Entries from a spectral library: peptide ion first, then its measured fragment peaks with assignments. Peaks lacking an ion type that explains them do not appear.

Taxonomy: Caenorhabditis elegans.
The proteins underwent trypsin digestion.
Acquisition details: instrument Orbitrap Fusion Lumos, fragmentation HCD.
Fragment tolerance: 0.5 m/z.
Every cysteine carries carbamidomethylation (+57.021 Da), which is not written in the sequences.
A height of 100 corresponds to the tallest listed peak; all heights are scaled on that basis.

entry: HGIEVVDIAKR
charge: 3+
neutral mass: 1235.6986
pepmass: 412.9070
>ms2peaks
268.91=8 "b5^2"
301.66=10 "y5^2"
303.28=13 "y2"
308.26=16 "b3"
351.34=8 "y6^2"
357.32=11 "y3-NH3"
374.29=62 "y3"
407.18=8 "p-H2O^3"
437.32=67 "b4"
438.22=13 "b4 13C"
487.39=53 "y4"
536.36=83 "b5"
537.28=18 "b5 13C"
585.35=8 "y5-NH3"
602.48=100 "y5"
603.50=12 "y5 13C"
635.31=9 "b6"
701.42=23 "y6"
750.43=28 "b7"
800.47=8 "y7"
Chance of being right: 99%

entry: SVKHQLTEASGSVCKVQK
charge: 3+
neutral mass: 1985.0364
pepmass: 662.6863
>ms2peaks
258.25=25 "y2-NH3"
275.27=30 "y2"
462.67=25 "b8^2"
496.95=42 "y9^2"
497.94=49 "b9^2"
532.46=67 "y10^2"
580.49=40 "b5"
600.95=49 "y16^3"
604.31=23 "b12-H2O^2"
613.46=27 "b12^2"
653.97=28 "b13-H2O^2"
656.94=88 "p-H2O^3"
806.86=43 "b15^2"
836.55=100 "y15^2"
905.55=65 "y8"
992.52=49 "y9"
1063.50=42 "y10"
Chance of being right: 99%

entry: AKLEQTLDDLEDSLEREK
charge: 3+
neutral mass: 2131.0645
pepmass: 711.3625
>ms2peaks
200.35=7 "b2"
295.29=8 "b3-H2O"
313.29=8 "b3"
381.45=14 "y6^2"
432.34=6 "y3"
438.78=5 "y7^2"
442.34=4 "b4"
503.60=7 "y8^2"
550.74=6 "y9-H2O^2"
559.97=14 "y9^2"
561.32=10 "y4"
617.63=8 "y10^2"
674.51=6 "y5"
688.11=22 "y17^3"
731.70=8 "y12^2"
761.49=16 "y6"
762.48=5 "y6 13C"
782.23=20 "y13^2"
845.99=11 "y14^2"
876.46=18 "y7"
877.43=9 "y7 13C"
901.84=16 "y15-H2O^2 or y15-NH3^2"
910.80=48 "y15^2"
958.22=5 "y16-H2O^2"
967.42=100 "y16^2"
993.80=5 "b17^2"
1005.40=13 "y8"
1006.56=7 "y8 13C"
1014.37=13 "b9"
1015.40=9 "b9 13C"
1348.75=6 "y11"
Chance of being right: 99%